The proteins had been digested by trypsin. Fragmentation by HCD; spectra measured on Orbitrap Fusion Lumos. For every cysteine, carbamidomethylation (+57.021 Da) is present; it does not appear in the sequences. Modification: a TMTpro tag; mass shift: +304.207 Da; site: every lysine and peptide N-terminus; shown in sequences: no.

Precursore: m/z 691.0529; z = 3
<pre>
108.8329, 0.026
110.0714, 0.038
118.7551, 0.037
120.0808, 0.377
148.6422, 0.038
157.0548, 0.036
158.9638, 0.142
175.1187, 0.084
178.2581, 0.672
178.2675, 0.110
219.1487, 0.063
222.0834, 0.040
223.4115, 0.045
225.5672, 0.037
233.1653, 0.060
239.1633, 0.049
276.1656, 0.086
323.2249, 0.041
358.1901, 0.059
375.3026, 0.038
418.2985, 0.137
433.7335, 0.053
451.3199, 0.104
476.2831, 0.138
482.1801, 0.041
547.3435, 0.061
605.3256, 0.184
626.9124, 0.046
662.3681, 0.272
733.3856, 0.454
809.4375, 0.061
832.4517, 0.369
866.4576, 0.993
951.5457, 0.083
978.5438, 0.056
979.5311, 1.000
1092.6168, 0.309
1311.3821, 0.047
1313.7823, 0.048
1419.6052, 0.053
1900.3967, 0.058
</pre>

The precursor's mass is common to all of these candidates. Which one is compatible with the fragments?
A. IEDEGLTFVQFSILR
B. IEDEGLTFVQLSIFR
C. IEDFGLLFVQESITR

Option C. Tally of matched b and y ions: 4 for A, 4 for B and 12 for C.

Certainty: secure
Peaks accounted for: {"120.08": "Imm-F", "175.12": "y1", "276.17": "y2", "358.19": "y6-H2O++", "418.30": "b1", "476.28": "y4", "547.34": "b2", "605.33": "y5", "662.37": "b3", "733.39": "y6", "809.44": "b4", "832.45": "y7", "866.46": "b5", "1092.62": "b7"}